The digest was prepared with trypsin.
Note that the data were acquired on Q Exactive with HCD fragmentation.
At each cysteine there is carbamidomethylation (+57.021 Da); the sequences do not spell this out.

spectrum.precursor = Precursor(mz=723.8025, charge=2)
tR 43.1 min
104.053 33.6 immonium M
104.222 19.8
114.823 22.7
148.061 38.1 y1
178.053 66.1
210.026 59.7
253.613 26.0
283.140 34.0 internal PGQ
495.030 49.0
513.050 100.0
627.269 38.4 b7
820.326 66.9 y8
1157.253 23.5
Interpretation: GGNEPATPGQMAGME
Estimated confidence: 0.60
Alternative assignments: anything else (confidence 0.40)
Precursor neutral mass: 1445.590 Da